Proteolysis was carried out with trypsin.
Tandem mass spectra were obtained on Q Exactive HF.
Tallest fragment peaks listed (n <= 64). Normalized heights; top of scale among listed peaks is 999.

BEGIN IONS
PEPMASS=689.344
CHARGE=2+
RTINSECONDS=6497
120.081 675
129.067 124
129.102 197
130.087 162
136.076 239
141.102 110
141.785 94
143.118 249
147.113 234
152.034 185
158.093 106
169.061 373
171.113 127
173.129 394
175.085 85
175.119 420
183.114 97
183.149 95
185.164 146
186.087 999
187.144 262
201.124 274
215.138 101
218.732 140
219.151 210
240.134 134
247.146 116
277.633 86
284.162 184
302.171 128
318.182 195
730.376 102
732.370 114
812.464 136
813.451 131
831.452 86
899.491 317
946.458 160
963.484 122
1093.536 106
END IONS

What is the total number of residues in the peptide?
A total of 12 residues.

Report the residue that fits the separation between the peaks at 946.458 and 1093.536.
It works out to 147.078, which fits phenylalanine (F) (residue mass 147.068).

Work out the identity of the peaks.
147.11 is y1, 732.37 is y6, 831.45 is y7, 946.46 is y8, 1093.54 is y9, 186.09 is b2, 129.10 is y1-H2O, 130.09 is y1-NH3, 169.06 is b2-NH3, 158.09 is a2, 120.08 is immonium F

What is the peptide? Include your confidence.
* GQVFDVDGNWIK	99%

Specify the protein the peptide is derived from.
Autotransporter (Serine protease) (PMI2341, B4F2I9, Proteus mirabilis), residues 130 to 141.

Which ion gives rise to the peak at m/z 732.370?
The peak at m/z 732.370 comes from y6, that is, the last 6 residues (DGNWIK), charge 1+.

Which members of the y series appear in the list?
y1, y6, y7, y8 and y9.